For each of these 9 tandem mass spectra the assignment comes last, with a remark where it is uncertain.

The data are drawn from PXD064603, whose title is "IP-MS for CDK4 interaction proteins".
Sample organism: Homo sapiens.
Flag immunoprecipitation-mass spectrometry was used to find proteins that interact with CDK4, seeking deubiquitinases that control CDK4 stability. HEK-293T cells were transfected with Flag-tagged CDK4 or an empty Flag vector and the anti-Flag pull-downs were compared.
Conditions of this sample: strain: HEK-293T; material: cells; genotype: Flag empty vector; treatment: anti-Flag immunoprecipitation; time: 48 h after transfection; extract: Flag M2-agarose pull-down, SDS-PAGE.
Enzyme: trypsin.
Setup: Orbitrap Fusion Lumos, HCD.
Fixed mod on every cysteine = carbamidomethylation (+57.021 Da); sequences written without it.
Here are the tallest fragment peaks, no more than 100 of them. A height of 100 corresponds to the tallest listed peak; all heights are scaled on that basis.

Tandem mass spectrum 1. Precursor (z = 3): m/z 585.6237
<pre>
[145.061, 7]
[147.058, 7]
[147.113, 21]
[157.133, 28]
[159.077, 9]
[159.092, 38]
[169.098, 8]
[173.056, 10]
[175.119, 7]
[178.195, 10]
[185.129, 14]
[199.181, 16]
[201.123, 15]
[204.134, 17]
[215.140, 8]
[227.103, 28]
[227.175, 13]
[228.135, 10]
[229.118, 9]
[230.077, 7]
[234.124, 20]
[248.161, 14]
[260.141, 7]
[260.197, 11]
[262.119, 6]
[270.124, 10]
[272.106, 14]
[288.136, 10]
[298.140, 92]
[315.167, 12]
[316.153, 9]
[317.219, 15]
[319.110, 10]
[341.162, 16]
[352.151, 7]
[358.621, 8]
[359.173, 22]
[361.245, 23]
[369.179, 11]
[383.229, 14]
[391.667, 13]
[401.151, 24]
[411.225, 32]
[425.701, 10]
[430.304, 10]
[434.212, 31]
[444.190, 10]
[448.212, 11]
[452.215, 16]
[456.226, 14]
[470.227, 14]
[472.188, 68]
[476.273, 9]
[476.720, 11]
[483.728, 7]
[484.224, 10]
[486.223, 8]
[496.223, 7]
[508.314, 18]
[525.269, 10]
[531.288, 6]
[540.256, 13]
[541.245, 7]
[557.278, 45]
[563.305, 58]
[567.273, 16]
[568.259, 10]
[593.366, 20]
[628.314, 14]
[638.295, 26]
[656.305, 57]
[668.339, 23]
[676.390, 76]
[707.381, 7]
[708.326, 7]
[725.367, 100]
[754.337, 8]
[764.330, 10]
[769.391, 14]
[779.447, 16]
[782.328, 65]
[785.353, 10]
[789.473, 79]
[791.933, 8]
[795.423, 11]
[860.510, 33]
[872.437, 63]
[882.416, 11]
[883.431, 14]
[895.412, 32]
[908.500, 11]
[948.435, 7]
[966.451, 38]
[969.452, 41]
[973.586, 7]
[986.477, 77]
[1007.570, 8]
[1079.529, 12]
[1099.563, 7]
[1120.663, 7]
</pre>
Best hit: WTAPEAINFGCFTIK
Est. probability: 0.99
Peak annotations:
* 725.367 = y6
* 298.140 = int. APE
* 986.477 = y8
* 872.437 = y7
* 656.305 = b6
* 969.452 = y8-NH3
* 159.092 = imm(W)
* 411.225 = int. PEAI
* 638.295 = b6-H2O
* 668.339 = y5
* 361.245 = y3
* 359.173 = b3
* 147.113 = y1
* 508.314 = y4
* 341.162 = b3-H2O
* 628.314 = a6
* 883.431 = b8
* 456.226 = b4
* 769.391 = b7
* 260.197 = y2
* 369.179 = int. APEA
* 288.136 = b2
* 270.124 = b2-H2O
* 525.269 = int. PEAIN
* 260.141 = a2
* 1099.563 = y9

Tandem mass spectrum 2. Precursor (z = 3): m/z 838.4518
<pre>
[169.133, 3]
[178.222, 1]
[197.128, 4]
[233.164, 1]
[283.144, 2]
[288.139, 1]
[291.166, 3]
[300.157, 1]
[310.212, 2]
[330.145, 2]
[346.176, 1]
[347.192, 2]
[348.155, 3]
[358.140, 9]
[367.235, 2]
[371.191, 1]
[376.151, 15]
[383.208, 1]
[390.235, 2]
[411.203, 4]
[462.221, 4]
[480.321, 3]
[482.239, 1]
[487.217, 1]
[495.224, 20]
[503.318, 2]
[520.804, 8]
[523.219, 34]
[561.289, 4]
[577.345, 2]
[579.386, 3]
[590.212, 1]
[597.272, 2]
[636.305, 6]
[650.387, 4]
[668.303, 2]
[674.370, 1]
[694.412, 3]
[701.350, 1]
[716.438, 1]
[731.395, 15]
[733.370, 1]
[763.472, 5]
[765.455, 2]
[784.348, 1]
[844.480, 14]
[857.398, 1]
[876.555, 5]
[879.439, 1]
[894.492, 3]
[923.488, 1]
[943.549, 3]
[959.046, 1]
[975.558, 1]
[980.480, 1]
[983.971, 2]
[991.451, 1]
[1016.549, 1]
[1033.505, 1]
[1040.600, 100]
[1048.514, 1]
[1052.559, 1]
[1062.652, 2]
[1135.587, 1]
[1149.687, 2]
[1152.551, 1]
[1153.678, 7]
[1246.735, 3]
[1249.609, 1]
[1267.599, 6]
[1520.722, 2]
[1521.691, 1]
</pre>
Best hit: [Gln->pyro-Glu]-QWLADALKENDPSSVLLFLVGSK
Est. probability: 0.90
Peak annotations:
* 1267.599 = b11
* 876.555 = y8
* 763.472 = y7
* 411.203 = b3
* 650.387 = y6
* 291.166 = y3
* 1246.735 = y12
* 668.303 = b6
* 390.235 = y4
* 597.272 = b5
* 1062.652 = y10
* 1149.687 = y11
* 503.318 = y5
* 383.208 = a3
* 1521.691 = b14-NH3
* 482.239 = b4
* 959.046 = y18++
* 1016.549 = y19++

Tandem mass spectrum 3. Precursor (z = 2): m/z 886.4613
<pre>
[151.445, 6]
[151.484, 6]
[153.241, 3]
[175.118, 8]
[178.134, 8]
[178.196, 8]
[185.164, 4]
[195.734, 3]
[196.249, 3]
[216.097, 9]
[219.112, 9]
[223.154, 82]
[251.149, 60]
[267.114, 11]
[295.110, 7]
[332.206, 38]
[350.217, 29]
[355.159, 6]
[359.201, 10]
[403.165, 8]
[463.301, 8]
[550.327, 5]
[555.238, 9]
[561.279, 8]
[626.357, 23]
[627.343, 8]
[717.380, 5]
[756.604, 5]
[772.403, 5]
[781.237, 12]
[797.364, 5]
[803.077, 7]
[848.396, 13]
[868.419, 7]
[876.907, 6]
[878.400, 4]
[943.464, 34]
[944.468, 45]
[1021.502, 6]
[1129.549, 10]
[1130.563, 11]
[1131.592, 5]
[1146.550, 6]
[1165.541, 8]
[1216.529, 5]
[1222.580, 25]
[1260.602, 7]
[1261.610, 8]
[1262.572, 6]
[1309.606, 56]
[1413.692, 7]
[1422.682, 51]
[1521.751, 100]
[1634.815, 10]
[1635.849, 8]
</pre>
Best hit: HIVLSGGSTMYPGLPSR
Est. probability: 0.99
Peak annotations:
* 1521.751 = y15
* 223.154 = a2
* 251.149 = b2
* 1309.606 = y13
* 1422.682 = y14
* 332.206 = b3-H2O
* 350.217 = b3
* 1222.580 = y12
* 626.357 = y6
* 267.114 = int. MY-CO
* 1634.815 = y16
* 359.201 = y3
* 1165.541 = y11
* 463.301 = b4
* 175.118 = y1
* 1413.692 = b14
* 295.110 = int. MY
* 1021.502 = y9
* 1146.550 = b11
* 772.403 = y7-NH3
* 550.327 = b5

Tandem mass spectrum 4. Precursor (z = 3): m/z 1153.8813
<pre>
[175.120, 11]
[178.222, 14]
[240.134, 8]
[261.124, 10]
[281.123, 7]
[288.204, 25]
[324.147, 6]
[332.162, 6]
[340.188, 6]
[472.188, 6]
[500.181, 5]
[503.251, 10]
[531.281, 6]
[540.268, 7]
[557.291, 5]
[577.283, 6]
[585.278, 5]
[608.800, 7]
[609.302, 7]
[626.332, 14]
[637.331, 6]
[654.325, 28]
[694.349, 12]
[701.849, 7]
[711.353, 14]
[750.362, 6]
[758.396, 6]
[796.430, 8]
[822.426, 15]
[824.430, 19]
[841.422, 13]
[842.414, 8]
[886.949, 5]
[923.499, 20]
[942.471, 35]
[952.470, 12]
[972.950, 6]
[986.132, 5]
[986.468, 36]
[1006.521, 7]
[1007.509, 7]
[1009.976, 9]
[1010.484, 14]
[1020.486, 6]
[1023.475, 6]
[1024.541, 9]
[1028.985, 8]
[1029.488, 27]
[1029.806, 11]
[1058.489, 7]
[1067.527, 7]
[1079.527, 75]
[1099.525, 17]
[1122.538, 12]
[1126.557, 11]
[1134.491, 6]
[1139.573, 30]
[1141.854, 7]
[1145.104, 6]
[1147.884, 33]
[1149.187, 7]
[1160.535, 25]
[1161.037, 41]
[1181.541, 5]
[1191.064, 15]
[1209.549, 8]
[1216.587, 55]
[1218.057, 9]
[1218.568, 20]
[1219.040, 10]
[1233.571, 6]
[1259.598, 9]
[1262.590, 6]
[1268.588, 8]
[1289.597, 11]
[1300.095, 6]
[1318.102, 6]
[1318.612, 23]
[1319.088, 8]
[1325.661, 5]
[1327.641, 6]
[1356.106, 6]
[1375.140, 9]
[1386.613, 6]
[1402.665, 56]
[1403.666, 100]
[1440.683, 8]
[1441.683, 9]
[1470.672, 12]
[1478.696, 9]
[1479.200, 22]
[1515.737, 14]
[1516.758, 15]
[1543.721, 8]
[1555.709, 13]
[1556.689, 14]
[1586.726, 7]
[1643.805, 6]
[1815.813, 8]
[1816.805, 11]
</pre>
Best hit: YPIEH[Oxidation]GIVTNWDDMEKIWHHTFYNELR
Est. probability: 0.80
Close rivals: YPIEHGIVTNW[Oxidation]DDMEKIWHHTFYNELR [0.15]
Peak annotations, assuming the first:
* 1079.527 = y8
* 1402.665 = y10
* 1216.587 = y9
* 1161.037 = y17++ isotope
* 942.471 = y7
* 1147.884 = parent-H2O+++
* 1029.488 = b17++
* 1160.535 = y17++
* 288.204 = y2
* 1479.200 = y23++
* 1099.525 = y26+++
* 1191.064 = b19++
* 822.426 = y12++
* 1010.484 = y15++ isotope
* 1515.737 = y11
* 1556.689 = b13
* 841.422 = y6
* 1470.672 = y23-NH3++
* 694.349 = y5
* 1122.538 = b18++
* 952.470 = y14++
* 175.120 = y1
* 1816.805 = b15
* 261.124 = b2
* 503.251 = b4
* 1375.140 = b22-NH3++
* 1441.683 = b12
* 1259.598 = b20++
* 1009.976 = y15++
* 1543.721 = y24++
* 1586.726 = b25++
* 701.849 = y10++
* 609.302 = y9++ isotope
* 608.800 = y9++
* 540.268 = y8++
* 1058.489 = y16-H2O++
* 340.188 = int. PIE
* 972.950 = b16++
* 324.147 = int. WH
* 1020.486 = b17-H2O++
* 886.949 = y13++

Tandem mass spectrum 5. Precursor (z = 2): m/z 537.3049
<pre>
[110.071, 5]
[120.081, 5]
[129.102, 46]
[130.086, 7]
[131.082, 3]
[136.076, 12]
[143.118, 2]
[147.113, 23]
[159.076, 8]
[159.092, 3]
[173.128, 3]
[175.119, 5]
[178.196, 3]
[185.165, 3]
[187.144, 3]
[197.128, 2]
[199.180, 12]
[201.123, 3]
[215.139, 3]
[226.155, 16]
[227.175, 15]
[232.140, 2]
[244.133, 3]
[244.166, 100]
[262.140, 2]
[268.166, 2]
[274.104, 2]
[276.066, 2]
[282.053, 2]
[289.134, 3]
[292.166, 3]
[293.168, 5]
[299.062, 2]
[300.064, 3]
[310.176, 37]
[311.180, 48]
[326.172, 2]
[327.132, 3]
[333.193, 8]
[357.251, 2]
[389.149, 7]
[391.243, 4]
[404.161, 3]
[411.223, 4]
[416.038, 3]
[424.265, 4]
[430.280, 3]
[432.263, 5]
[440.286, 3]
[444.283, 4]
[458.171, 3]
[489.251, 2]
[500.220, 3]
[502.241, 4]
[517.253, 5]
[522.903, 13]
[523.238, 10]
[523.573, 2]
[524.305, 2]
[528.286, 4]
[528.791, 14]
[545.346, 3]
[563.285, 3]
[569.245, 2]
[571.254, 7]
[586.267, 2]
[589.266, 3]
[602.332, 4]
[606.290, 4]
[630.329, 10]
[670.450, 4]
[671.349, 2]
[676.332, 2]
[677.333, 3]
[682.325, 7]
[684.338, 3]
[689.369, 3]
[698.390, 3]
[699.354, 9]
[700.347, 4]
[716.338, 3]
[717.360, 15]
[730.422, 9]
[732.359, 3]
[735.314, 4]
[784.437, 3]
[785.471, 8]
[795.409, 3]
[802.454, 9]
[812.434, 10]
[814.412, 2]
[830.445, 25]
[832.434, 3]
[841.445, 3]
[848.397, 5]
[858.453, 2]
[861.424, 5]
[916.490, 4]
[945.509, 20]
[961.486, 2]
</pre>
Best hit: KCDLISIPK
Est. probability: 0.99
Peak annotations:
* 244.166 = y2
* 129.102 = y1-H2O
* 830.445 = b7
* 147.113 = y1
* 945.509 = y8
* 226.155 = y2-H2O
* 717.360 = b6
* 528.791 = parent-NH3++
* 812.434 = b7-H2O
* 630.329 = b5
* 699.354 = b6-H2O
* 802.454 = a7
* 785.471 = y7
* 130.086 = y1-NH3
* 389.149 = int. CDL
* 670.450 = y6
* 444.283 = y4
* 602.332 = a5
* 289.134 = b2
* 689.369 = a6
* 500.220 = b4-NH3
* 404.161 = b3
* 357.251 = y3

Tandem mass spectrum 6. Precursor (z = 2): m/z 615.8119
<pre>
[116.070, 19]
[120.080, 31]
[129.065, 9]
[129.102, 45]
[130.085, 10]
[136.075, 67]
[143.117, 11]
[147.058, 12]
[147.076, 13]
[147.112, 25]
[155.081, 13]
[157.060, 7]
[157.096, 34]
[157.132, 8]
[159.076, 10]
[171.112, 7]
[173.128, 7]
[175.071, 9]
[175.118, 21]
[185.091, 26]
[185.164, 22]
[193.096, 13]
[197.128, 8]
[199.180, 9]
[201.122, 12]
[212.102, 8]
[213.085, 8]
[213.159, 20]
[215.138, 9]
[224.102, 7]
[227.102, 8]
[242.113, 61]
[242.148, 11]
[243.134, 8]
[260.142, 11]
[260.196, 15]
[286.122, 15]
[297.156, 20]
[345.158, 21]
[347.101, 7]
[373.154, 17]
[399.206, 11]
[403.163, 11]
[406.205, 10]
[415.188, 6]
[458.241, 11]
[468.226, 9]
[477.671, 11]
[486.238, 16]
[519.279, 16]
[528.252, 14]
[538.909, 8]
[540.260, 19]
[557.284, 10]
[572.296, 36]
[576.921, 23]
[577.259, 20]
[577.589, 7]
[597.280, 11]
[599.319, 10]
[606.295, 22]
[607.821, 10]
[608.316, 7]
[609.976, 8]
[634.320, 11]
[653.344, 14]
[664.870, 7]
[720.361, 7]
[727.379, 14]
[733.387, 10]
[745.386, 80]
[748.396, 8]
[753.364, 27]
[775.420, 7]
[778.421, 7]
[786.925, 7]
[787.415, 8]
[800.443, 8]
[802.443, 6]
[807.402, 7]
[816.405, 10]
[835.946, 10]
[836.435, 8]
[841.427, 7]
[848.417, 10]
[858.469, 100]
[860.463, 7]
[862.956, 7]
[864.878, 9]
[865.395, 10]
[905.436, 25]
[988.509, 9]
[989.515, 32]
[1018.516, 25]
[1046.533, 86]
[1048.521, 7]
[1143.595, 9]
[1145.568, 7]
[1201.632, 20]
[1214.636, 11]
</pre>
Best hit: SPGMLEPLGSSR
Est. probability: 0.99
Peak annotations:
* 858.469 = y8
* 1046.533 = y10
* 745.386 = y7
* 242.113 = b3
* 572.296 = y11++
* 157.096 = a2
* 989.515 = y9
* 185.091 = b2
* 175.118 = y1
* 345.158 = a4
* 373.154 = b4
* 486.238 = b5
* 286.122 = int. PGM
* 727.379 = y7-H2O
* 528.252 = int. PGMLE
* 399.206 = int. PGML
* 458.241 = a5
* 406.205 = y4
* 599.319 = y6-NH3
* 468.226 = b5-H2O
* 1143.595 = y11
* 224.102 = b3-H2O
* 807.402 = b8-H2O

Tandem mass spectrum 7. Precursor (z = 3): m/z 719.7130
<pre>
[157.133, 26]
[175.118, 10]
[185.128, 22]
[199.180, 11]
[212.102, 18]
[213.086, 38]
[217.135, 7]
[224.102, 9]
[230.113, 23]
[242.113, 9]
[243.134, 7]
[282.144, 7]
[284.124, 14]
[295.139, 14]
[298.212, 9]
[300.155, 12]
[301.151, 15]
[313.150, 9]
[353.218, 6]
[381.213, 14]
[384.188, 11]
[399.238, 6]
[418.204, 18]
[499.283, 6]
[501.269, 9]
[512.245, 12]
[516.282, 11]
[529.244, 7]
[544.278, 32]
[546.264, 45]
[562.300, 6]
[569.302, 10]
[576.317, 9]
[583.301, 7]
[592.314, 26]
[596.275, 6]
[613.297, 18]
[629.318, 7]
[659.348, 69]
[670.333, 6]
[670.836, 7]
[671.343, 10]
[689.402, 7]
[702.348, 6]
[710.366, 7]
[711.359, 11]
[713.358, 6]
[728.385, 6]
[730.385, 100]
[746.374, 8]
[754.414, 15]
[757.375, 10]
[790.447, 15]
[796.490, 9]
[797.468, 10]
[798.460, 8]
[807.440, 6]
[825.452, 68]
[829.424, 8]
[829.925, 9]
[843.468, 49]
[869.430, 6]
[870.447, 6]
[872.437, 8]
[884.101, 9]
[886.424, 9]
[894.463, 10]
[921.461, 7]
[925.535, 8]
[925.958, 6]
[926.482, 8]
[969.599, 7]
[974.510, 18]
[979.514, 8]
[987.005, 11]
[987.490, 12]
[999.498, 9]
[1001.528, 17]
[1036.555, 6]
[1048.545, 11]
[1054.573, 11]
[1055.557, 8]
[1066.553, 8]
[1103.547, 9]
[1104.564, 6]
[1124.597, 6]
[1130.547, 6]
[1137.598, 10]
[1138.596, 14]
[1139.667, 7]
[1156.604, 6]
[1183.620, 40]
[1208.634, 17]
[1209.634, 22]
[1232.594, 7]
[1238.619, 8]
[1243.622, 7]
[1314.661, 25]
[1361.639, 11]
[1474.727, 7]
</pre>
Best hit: ALLEQKIEEEMLALQNER
Est. probability: 0.99
Peak annotations:
* 730.385 = y6
* 659.348 = y5
* 825.452 = y7-H2O
* 843.468 = y7
* 546.264 = y4
* 1183.620 = b10
* 592.314 = b10++
* 157.133 = a2
* 1314.661 = b11
* 185.128 = b2
* 418.204 = y3
* 974.510 = y8
* 987.005 = y16++
* 1361.639 = y11
* 1054.573 = b9
* 175.118 = y1
* 796.490 = b7
* 1103.547 = y9
* 298.212 = b3
* 925.535 = b8
* 243.134 = int. LE
* 1232.594 = y10
* 1474.727 = y12
* 921.461 = y15-H2O++
* 713.358 = y6-NH3

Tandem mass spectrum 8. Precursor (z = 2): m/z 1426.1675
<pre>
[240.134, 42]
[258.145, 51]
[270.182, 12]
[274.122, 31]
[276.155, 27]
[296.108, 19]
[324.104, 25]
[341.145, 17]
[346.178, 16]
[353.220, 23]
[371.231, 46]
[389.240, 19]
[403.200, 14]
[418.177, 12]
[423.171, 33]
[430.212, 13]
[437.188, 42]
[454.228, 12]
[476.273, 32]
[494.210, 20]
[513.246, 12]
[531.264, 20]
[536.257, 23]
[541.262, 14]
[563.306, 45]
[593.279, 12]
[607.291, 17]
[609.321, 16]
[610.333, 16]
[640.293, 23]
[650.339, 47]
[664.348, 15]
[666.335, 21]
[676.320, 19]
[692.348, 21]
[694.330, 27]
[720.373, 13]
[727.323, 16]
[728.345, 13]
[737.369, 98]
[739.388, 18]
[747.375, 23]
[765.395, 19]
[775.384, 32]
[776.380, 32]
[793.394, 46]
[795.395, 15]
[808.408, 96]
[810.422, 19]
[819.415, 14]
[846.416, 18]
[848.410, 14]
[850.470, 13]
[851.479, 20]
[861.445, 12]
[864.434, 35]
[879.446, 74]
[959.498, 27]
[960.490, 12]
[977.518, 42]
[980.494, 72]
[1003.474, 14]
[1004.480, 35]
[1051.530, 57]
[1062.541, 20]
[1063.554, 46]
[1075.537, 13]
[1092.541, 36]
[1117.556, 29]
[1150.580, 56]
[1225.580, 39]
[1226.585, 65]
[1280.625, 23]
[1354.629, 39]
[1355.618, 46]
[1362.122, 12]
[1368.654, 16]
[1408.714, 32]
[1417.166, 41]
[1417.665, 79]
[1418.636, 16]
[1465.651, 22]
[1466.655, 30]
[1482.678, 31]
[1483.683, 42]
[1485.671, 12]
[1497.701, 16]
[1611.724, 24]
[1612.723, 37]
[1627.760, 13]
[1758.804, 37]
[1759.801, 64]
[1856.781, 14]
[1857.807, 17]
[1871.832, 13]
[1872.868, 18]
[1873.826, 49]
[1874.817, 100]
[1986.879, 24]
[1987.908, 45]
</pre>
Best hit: EKLCYVALDFEQEM[Oxidation]ATVASSSSLEK
Est. probability: 0.99
Peak annotations:
* 1874.817 = y17
* 737.369 = y7
* 808.408 = y8
* 1417.665 = parent-NH3++
* 1226.585 = y12
* 1759.801 = y16
* 258.145 = b2
* 650.339 = y6
* 793.394 = b6
* 371.231 = b3
* 1355.618 = y13
* 1987.908 = y18
* 563.306 = y5
* 240.134 = b2-H2O
* 1483.683 = y14
* 437.188 = int. LCY
* 977.518 = b8
* 1417.166 = parent-H2O++
* 1612.723 = y15
* 1092.541 = b9
* 864.434 = b7
* 423.171 = int. CYV
* 476.273 = y4
* 776.380 = b6-H2O isotope
* 775.384 = b6-H2O
* 274.122 = int. LC
* 1466.655 = y14-NH3
* 959.498 = b8-H2O
* 694.330 = b5
* 276.155 = y2
* 324.104 = int. CY
* 536.257 = int. LCYV
* 353.220 = b3-H2O
* 531.264 = b4
* 494.210 = int. CYVA
* 1062.541 = y11-NH3
* 676.320 = b5-H2O
* 765.395 = a6
* 296.108 = int. CY-CO
* 389.240 = y3
* 846.416 = b7-H2O
* 1857.807 = y17-NH3
* 1368.654 = b11
* 960.490 = b8-NH3
* 513.246 = b4-H2O

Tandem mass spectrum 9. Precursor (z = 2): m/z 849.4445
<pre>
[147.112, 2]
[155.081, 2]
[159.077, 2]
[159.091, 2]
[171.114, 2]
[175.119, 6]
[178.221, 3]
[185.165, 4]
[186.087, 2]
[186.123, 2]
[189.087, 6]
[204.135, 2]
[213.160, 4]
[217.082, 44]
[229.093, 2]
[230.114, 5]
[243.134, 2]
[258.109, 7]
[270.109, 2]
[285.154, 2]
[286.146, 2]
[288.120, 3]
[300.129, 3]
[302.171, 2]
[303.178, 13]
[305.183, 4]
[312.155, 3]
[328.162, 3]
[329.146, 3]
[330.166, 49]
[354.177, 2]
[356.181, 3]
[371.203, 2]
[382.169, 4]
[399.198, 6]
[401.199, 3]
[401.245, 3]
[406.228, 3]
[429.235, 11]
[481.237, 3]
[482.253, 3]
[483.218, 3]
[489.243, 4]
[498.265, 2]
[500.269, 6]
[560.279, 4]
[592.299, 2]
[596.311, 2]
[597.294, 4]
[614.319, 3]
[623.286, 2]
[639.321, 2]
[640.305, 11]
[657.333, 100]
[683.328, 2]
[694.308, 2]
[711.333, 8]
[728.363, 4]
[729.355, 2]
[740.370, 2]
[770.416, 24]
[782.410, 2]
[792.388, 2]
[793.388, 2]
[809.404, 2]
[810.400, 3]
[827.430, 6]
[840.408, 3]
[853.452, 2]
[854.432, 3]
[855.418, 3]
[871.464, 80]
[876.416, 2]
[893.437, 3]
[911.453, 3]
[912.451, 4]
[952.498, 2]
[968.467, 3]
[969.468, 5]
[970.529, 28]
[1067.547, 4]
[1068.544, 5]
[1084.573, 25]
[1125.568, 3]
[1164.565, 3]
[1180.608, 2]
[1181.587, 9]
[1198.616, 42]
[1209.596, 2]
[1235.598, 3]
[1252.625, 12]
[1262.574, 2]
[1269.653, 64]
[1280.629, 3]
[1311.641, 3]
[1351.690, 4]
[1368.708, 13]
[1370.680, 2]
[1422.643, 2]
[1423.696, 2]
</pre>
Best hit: SELVANNVTLPAGEQR
Est. probability: 0.99
Peak annotations:
* 657.333 = y6
* 871.464 = y8
* 1269.653 = y12
* 330.166 = b3
* 217.082 = b2
* 1198.616 = y11
* 970.529 = y9
* 1084.573 = y10
* 770.416 = y7
* 1368.708 = y13
* 303.178 = y2
* 1252.625 = y12-NH3
* 429.235 = b4
* 640.305 = y6-NH3
* 1181.587 = y11-NH3
* 711.333 = b7-NH3
* 258.109 = int. EQ
* 827.430 = b8
* 175.119 = y1
* 399.198 = int. VANN
* 189.087 = a2
* 500.269 = b5
* 230.114 = int. EQ-CO
* 1068.544 = y10-NH3 isotope
* 1067.547 = y10-NH3
* 185.165 = int. LV-CO
* 489.243 = y4
* 560.279 = y5
* 597.294 = b6-NH3
* 213.160 = int. LV
* 1351.690 = y13-NH3
* 728.363 = b7
* 810.400 = b8-NH3
* 911.453 = b9-NH3
* 328.162 = int. NNV
* 854.432 = y8-NH3
* 614.319 = b6
* 312.155 = b3-H2O
* 300.129 = int. ANN
* 483.218 = int. PAGEQ
* 302.171 = a3
* 229.093 = int. NN
* 285.154 = int. VAN
* 639.321 = y6-H2O
* 1180.608 = y11-H2O
* 171.114 = int. VA
* 596.311 = b6-H2O
* 186.087 = int. AN
* 853.452 = y8-H2O
* 243.134 = int. EL